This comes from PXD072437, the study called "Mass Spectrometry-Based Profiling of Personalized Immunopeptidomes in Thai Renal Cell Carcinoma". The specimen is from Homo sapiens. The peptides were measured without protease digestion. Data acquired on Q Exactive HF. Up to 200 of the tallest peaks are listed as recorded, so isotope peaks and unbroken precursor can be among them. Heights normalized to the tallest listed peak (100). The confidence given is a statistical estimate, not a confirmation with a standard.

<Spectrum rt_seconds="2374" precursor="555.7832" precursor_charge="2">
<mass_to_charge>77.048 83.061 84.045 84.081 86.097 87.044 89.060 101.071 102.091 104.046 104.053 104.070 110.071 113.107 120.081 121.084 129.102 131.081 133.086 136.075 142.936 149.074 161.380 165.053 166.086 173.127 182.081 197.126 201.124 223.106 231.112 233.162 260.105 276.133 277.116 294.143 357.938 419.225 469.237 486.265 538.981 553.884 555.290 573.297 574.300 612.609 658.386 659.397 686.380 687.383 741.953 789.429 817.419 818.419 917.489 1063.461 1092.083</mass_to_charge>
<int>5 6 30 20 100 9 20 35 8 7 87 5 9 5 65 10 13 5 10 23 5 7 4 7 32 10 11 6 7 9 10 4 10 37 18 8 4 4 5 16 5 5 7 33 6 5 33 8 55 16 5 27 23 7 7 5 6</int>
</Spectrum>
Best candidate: RTLDSLMQF (99%)
Backbone bonds with an ion: 5 of 8
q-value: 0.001
Protein match: Signal transducer and activator of transcription 3 (STAT3, P40763)
Location: 729-737
Neutral mass: 1109.552 Da
Ion assignments:
  84.045 immonium Q-NH3
  86.097 immonium L/I
  101.071 immonium Q
  104.053 immonium M
  120.081 immonium F
  121.084 immonium F M+1
  166.086 y_1
  173.127 int. SL-CO
  201.124 int. SL
  260.105 int. MQ
  276.133 y_2-H2O
  277.116 y_2-NH3
  294.143 y_2
  469.237 b_4-NH3
  486.265 b_4
  573.297 b_5
  574.300 b_5 M+1
  658.386 a_6
  686.380 b_6
  687.383 b_6 M+1
  789.429 a_7
  817.419 b_7
  818.419 b_7 M+1